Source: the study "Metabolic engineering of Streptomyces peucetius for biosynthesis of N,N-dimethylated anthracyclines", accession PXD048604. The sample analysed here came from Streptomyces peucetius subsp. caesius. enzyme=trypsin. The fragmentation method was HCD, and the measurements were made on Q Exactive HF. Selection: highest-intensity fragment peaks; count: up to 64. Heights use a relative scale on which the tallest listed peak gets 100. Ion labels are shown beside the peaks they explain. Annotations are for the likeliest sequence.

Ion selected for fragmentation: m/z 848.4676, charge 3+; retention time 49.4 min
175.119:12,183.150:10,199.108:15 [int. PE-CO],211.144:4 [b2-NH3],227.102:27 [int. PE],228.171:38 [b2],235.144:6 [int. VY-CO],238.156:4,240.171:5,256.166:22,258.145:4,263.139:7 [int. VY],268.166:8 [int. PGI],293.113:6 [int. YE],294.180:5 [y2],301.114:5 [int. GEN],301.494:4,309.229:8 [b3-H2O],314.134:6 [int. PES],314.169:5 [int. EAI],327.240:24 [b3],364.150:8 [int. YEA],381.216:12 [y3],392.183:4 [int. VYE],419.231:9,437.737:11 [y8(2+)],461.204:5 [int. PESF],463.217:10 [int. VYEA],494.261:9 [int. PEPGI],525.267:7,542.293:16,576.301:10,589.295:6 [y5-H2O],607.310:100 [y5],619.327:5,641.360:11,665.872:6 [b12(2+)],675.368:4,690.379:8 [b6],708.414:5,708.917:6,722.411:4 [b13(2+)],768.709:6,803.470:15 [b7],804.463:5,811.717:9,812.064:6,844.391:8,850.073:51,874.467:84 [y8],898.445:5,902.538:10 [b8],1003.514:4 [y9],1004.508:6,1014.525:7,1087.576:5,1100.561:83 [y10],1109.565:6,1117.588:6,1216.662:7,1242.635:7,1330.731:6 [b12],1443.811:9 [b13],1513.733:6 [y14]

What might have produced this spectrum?
VKVYEAIVKGENIPEPGIPESFK
Assignment confidence: 0.99

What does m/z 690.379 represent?
Peak at m/z 690.379, assigned b6: the first 6 residues (VKVYEA), charge 1+.

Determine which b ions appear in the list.
b2, b3, b6, b7, b8, b12 and b13.